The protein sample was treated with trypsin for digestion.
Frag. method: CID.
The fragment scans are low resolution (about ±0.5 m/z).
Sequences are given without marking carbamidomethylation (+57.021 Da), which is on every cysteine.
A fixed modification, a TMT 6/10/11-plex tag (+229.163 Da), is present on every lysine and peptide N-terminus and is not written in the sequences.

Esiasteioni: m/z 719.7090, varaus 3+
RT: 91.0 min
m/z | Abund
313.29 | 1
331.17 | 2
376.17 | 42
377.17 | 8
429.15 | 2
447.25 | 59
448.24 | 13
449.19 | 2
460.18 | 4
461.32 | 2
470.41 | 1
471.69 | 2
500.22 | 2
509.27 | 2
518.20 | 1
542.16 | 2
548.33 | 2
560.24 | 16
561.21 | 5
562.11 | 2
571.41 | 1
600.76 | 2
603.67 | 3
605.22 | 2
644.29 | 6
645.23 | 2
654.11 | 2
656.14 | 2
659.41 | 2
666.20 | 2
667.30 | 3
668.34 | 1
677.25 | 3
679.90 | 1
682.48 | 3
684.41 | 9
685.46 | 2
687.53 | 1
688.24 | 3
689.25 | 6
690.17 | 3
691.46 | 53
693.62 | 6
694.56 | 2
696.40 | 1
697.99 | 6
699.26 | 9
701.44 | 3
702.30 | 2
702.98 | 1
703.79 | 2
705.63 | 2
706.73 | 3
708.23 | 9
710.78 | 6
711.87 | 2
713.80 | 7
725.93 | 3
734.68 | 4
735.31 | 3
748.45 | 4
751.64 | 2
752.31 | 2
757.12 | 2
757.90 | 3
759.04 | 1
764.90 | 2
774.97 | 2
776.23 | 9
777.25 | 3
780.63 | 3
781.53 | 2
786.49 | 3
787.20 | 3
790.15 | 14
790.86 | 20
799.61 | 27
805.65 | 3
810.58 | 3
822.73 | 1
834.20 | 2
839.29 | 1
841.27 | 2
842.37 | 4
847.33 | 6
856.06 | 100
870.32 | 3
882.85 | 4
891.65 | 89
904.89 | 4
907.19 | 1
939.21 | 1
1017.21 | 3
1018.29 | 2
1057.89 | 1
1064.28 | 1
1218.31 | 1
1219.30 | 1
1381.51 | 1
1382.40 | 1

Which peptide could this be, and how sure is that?
TEPSPEFSNYSEIAK - firm, 99%

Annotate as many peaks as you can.
376.17 (y1); 377.17 (y1 iso1); 447.25 (y2); 448.24 (y2 iso1); 460.18 (b2); 461.32 (b2 iso1); 509.27 (b7++); 560.24 (y3); 561.21 (y3 iso1); 689.25 (y4); 690.17 (y4 iso1); 691.46 (b10++); 776.23 (y5); 777.25 (y5 iso1); 790.15 (b12-H2O++); 799.61 (b12++); 842.37 (a6); 856.06 (b13++); 870.32 (b6); 891.65 (b14++)

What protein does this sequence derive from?
Reticulon-4 (Rtn4, Q99P72), residues 687 to 701.

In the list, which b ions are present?
b2, b6, b7, b10, b12, b13 and b14.

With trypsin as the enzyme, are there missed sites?
No missed cleavages.

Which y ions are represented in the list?
y1, y2, y3, y4 and y5.